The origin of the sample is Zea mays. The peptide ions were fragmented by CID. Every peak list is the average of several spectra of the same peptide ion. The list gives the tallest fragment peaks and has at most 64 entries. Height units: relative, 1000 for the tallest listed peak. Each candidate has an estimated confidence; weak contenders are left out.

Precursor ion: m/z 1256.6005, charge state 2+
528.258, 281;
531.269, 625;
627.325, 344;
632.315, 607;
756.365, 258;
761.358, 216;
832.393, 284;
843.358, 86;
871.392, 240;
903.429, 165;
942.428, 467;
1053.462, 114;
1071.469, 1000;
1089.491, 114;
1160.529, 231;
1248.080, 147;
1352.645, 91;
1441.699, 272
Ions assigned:
mz,ion
528.26,b5
531.27,y5
627.33,b6
632.32,y6
756.37,b7
761.36,y7
832.39,y8
871.39,b8
903.43,y9
942.43,b9
1053.46,b10-H2O
1071.47,b10
1089.49,y11
1160.53,y12
1248.08,precursor-NH3++
1352.65,b13
1441.70,y15
Call: EVAVEVEDAEPAIADAAAETPSEAK
Conf.: 99%
Calculated monoisotopic mass: 2511.1864 Da; Bonds covered: 13 of 24; Residues whose order the peaks leave open: E1-E5, P11-I13, D15-A16, P21-K25